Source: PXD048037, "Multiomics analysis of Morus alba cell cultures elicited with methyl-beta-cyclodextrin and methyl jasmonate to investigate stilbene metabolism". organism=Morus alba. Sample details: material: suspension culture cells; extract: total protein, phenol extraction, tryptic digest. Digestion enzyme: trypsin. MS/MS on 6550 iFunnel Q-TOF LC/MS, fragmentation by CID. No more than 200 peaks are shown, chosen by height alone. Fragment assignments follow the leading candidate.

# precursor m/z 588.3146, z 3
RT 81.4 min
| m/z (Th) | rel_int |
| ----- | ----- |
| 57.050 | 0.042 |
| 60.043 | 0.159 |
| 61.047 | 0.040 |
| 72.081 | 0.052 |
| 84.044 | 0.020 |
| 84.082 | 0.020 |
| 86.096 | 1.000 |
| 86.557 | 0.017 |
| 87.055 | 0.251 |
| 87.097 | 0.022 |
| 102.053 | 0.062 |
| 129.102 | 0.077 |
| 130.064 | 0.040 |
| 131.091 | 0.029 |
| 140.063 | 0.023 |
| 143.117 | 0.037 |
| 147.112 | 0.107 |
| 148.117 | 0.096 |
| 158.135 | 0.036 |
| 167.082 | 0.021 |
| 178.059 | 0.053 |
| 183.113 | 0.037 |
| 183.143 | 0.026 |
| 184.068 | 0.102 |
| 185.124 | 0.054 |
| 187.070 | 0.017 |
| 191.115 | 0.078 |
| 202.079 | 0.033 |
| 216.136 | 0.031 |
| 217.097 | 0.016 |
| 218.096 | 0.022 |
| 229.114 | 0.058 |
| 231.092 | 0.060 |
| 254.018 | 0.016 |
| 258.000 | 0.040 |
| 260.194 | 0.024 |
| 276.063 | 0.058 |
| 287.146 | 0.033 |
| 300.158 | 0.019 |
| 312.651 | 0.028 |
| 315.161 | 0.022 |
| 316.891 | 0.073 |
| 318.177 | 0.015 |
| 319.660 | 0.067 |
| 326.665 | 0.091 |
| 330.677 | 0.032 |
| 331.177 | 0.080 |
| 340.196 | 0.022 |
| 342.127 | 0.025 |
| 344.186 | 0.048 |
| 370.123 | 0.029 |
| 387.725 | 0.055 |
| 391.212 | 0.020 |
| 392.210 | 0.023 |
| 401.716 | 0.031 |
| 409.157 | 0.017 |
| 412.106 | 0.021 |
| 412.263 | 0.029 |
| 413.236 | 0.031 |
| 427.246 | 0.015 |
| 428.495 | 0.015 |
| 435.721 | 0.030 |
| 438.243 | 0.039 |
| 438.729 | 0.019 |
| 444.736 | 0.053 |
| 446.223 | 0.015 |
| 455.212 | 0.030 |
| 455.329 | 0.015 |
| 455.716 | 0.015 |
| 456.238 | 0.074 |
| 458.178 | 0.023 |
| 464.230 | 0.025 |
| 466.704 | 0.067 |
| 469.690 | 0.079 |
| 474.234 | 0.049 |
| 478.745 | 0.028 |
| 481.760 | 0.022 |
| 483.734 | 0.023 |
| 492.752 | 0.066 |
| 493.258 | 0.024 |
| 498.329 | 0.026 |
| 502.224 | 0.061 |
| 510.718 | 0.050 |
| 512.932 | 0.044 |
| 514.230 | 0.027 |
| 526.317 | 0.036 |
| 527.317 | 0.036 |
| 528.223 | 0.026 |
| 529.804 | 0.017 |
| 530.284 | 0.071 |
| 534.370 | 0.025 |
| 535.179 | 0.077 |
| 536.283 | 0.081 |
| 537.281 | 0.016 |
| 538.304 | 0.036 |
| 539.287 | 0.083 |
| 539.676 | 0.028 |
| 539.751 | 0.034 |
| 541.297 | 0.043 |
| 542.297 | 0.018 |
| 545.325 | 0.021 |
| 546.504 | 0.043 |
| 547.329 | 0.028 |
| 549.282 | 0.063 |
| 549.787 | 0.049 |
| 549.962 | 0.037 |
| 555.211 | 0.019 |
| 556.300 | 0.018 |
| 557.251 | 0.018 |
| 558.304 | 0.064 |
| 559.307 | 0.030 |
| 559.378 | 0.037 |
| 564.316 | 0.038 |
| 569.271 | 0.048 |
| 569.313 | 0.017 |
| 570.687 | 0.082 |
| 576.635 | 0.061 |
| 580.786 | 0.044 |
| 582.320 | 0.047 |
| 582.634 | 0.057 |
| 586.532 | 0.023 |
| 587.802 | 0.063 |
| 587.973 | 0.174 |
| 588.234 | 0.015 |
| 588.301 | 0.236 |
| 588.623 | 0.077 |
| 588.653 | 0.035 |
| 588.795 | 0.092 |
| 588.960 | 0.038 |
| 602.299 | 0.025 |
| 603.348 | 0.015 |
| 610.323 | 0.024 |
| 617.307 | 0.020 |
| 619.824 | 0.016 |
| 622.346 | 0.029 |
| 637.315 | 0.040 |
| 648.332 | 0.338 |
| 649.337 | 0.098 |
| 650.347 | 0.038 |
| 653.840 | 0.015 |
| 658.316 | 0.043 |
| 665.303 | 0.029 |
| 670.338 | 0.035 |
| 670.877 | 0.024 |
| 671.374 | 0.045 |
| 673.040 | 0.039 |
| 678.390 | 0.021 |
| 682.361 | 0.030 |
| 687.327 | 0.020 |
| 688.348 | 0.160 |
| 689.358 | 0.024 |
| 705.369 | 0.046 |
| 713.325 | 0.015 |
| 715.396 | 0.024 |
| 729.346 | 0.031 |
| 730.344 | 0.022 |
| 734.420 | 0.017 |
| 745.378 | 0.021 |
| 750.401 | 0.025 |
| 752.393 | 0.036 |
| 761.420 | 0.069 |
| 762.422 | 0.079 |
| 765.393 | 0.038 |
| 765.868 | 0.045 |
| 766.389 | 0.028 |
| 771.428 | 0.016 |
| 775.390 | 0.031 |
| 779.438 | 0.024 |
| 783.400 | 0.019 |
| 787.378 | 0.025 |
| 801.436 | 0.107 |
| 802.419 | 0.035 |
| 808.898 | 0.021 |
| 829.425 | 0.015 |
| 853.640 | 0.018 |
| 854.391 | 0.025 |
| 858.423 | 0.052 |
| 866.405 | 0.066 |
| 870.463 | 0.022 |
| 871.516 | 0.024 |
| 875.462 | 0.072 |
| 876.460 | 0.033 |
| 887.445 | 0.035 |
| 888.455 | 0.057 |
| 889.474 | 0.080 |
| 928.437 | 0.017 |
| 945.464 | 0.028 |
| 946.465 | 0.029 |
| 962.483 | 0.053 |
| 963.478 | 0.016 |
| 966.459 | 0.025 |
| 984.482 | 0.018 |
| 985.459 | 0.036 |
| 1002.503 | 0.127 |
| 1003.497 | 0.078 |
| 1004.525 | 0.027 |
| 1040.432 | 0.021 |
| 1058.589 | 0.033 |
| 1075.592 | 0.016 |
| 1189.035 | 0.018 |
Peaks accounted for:
ion	m/z
Imm-E-18	84.044
Imm-K-17	84.082
Imm-L/I	86.096
Imm-N	87.055
y1-18	129.102
y1	147.112
b2	216.136
y2	260.194
int. CDG	276.063
b7-18(2+)	392.210
y8(2+)	438.243
b8(2+)	444.736
y9(2+)	481.760
b9-18(2+)	492.752
b9-18(2+) iso1	493.258
y10(2+)	538.304
b5-18	541.297
b5-18 iso1	542.297
y5	545.325
b10(2+)	558.304
prec-18(3+)	582.320
prec-17(3+)	582.634
y6	648.332
y6 iso1	649.337
b12-18(2+)	658.316
b6-18	670.338
b13-17(2+)	687.327
b6	688.348
y7	761.420
y14-18(2+)	765.393
b7	801.436
b15(2+)	808.898
y8-17	858.423
b8-18	870.463
y8	875.462
y8 iso1	876.460
b8	888.455
y9-17	945.464
y9-17 iso1	946.465
y9	962.483
y9 iso1	963.478
b9-18	984.482
b9	1002.503
y10	1075.592
Ranking: {"SKIETELSNICDGILK": "90%"}
Error: +2.1 ppm
Matched intensity: 36%
Backbone bonds with an ion: 9 of 15
Observed mass: 1761.922 Da